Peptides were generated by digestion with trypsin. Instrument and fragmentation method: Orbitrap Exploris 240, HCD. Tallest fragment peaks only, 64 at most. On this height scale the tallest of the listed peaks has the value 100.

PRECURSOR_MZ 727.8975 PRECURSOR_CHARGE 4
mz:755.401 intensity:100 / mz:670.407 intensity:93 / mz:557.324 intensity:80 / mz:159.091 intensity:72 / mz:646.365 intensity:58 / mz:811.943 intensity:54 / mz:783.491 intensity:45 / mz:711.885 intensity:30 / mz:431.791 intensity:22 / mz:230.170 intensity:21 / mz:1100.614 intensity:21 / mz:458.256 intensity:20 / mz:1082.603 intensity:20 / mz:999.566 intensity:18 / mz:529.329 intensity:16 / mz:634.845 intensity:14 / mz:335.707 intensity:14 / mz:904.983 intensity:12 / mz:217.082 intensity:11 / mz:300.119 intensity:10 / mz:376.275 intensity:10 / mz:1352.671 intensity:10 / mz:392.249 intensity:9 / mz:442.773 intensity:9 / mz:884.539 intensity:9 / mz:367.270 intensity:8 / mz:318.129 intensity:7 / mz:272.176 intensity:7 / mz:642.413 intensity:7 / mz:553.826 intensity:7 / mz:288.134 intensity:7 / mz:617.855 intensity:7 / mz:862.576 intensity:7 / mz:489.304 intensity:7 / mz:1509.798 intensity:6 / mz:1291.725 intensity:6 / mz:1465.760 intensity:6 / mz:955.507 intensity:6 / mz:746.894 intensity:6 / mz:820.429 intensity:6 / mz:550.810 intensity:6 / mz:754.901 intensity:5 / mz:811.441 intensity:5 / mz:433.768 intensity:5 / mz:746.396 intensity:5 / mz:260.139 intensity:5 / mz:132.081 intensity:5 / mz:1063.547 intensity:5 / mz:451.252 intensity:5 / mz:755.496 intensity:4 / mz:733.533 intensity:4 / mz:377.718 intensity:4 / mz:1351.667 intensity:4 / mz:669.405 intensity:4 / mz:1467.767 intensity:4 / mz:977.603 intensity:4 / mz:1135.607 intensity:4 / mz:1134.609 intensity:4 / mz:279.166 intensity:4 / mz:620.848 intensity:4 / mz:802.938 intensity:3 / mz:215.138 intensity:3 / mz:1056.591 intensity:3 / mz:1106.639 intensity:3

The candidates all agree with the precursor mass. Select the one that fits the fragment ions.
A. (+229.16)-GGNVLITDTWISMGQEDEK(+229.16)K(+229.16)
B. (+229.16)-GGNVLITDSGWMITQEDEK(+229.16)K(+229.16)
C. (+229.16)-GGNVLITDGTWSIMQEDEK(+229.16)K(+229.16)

(+229.16)-GGNVLITDTWISMGQEDEK(+229.16)K(+229.16) (A). Tally of matched b and y ions: 26 for A, 18 for B and 19 for C.

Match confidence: 99%
Fragment matches: 159.091 = Imm-W, 215.138 = int(IT), 217.082 = int(TD), 230.170 = tag ion, 260.139 = int(TW-CO), 288.134 = int(TW), 300.119 = int(TDT-H2O), 318.129 = int(TDT), 367.270 = y2++, 376.275 = y1+, 431.791 = y3++, 458.256 = b3+, 489.304 = y4++, 529.329 = a4+, 553.826 = y5++, 557.324 = b4+, 617.855 = y6++, 642.413 = a5+, 646.365 = y7++, 670.407 = b5+, 711.885 = y8++, 733.533 = y2+, 746.396 = y9-H2O++, 746.894 = y9-NH3++, 755.401 = y9++, 755.496 = a6+, 783.491 = b6+, 802.938 = y10-H2O++, 811.943 = y10++, 862.576 = y3+, 884.539 = b7+, 904.983 = y11++, 955.507 = y12++, 977.603 = y4+, 999.566 = b8+, 1063.547 = y14++, 1082.603 = b9-H2O+, 1100.614 = b9+, 1106.639 = y5+, 1291.725 = y7+, 1509.798 = y9+